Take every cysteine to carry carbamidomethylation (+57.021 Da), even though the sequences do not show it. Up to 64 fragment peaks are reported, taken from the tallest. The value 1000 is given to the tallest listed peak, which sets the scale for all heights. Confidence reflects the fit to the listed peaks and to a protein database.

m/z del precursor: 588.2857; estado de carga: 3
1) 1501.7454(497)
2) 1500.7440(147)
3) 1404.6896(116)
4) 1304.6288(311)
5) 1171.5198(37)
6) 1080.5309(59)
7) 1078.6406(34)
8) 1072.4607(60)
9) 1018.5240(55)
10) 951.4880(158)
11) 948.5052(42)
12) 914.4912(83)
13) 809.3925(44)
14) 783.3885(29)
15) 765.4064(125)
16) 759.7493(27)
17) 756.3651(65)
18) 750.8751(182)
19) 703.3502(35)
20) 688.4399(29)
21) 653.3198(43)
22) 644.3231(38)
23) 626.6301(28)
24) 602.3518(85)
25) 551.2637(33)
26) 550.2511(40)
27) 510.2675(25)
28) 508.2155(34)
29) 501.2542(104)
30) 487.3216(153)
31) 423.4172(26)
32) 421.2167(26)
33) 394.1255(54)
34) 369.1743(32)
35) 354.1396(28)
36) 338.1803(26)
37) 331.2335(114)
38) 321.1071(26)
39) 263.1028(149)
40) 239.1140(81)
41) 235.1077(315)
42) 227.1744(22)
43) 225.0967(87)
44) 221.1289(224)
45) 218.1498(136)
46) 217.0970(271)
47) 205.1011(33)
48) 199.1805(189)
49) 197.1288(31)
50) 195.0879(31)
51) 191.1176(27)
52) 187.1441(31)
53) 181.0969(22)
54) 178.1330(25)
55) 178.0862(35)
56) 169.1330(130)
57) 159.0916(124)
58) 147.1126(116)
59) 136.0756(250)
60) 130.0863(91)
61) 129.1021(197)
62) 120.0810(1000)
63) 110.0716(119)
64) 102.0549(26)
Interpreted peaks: {"imm E": 102.0549, "imm H": 110.0716, "imm F": 120.0810, "y1-H2O+": 129.1021, "y1-NH3+": 130.0863, "imm Y": 136.0756, "y1+": 147.1126, "imm W": 159.0916, "PV-CO internal": 169.1330, "PV internal": 197.1288, "y2+": 218.1498, "SH internal": 225.0967, "a2+": 235.1077, "b2+": 263.1028, "y3+": 331.2335, "SHE internal": 354.1396, "PVSH internal": 421.2167, "y5+": 487.3216, "y6+": 602.3518, "y13++": 750.8751, "y7+": 765.4064, "y8+": 951.4880, "y9+": 1080.5309, "y11+": 1304.6288, "y13+": 1500.7440}
Assignment: FDPVSHEWYDGVLAK
Conf.: high
PTMs: none | Formula: C83H115N19O24 | Error: -0.5 ppm | Explained intensity: 61% | Bonds covered: 10 of 14 | Protein: Dynein, axonemal, heavy chain 3, isoform D (Dnah3, Q9VZ77) | Protein's organism: Drosophila melanogaster | Neutral mass: 1761.835 Da

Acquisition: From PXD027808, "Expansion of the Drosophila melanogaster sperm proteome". This one is from Drosophila melanogaster. Proteins were cut into peptides with trypsin. Measurements were performed with Q Exactive as the instrument.